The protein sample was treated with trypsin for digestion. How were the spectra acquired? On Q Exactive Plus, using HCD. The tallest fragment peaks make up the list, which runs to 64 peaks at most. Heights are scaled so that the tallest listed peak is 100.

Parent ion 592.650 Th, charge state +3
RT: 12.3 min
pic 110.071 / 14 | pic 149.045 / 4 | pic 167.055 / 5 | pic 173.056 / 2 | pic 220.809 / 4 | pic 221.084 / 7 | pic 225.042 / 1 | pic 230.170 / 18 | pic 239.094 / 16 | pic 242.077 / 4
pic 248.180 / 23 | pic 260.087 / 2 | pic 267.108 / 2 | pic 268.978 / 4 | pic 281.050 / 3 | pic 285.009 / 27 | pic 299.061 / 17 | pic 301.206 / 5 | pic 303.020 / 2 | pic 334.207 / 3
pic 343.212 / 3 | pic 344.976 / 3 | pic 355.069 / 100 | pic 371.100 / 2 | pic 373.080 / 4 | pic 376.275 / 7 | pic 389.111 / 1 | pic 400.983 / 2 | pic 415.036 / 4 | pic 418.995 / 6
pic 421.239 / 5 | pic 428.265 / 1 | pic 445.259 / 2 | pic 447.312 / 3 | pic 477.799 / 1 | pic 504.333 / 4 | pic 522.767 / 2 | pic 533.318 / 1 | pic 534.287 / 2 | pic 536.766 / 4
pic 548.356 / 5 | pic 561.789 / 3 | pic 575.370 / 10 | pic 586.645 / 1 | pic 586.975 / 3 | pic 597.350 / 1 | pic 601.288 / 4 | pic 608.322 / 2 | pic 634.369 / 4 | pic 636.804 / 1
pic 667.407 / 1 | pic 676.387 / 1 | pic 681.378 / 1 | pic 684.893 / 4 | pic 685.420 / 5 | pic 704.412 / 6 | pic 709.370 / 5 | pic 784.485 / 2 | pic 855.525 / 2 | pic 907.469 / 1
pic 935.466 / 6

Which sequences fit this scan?
[+229.1629]-SQYTPEHEAQK[+229.1629] (confidence 0.99)

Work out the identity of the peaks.
110.071 imm(H), 230.170 whole tag, 376.275 y1, 421.239 y5²⁺, 445.259 b2, 504.333 y2, 534.287 y7²⁺, 536.766 b7²⁺, 575.370 y3, 586.645 prec-H2O³⁺, 586.975 prec-NH3³⁺, 601.288 b8²⁺, 608.322 b3, 636.804 b9²⁺, 681.378 a4, 704.412 y4, 709.370 b4, 907.469 a6, 935.466 b6

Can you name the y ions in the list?
y1, y2, y3, y4, y5 and y7.

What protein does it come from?
Uncharacterized protein (DQK91_19615, A0A6P1ZCB0), residues 2 to 12.

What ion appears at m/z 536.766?
Identity of m/z 536.766: b7²⁺ - the first 7 residues (SQYTPEH), charge 2+.

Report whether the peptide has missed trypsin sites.
None were missed.